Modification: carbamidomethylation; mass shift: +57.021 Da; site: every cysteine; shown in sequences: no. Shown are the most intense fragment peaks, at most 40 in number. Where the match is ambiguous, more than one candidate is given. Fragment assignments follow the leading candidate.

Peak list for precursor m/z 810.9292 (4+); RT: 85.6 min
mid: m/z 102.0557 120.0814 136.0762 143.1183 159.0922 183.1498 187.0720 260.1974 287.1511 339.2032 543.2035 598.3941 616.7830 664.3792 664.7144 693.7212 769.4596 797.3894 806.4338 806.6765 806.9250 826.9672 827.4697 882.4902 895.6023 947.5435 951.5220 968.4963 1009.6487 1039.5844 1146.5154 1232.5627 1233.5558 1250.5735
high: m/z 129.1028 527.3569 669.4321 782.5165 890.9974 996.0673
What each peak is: 260.20 is y2; 527.36 is y5; 598.39 is y6; 669.43 is y7; 782.52 is y8; 895.60 is y9; 1009.65 is y10; 769.46 is y15++; 826.97 is y16++; 891.00 is y17++; 947.54 is y18++; 996.07 is y19++; 664.38 is y19+++; 1039.58 is y20++; 1250.57 is b10; 129.10 is y1-H2O; 882.49 is y17-NH3++; 797.39 is b6-NH3; 1146.52 is b9-NH3; 1232.56 is b10-H2O; 1233.56 is b10-NH3; 616.78 is b10-H2O++; 287.15 is a2; 806.68 is precursor-NH3++++; 187.07 is int(GE); 339.20 is int(PLQ); 102.06 is E immonium; 136.08 is Y immonium; 159.09 is W immonium; 664.71 is y19+++ M+1; 806.93 is precursor-NH3++++ M+1; 827.47 is y16++ M+1
Proposed sequence: QWLKEEYGESPLQDAEEAKNILAAPGILK, probability 0.90
PTMs: none; Calculated mass: 3239.6714 Da; Bond coverage: 13 of 28; Protein: Dual specificity protein phosphatase 22 (DUSP22, Q9NRW4); Residues the ladder does not order: Q1-E9, A15-K19, P25-I27, L28-K29

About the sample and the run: The origin of the sample is Homo sapiens. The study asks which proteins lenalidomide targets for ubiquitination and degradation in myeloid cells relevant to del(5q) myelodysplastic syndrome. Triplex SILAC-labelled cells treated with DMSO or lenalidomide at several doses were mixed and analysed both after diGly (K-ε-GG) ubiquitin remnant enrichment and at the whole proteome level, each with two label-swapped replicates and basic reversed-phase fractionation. Sample conditions: extract: whole proteome; method: triplex SILAC (light/medium/heavy), basic reversed-phase fractionation, Q Exactive; silac mix: light DMSO, medium lenalidomide 1 uM, heavy lenalidomide 10 uM; fraction: 12. The proteins underwent trypsin digestion. For these spectra the fragmentation method was HCD.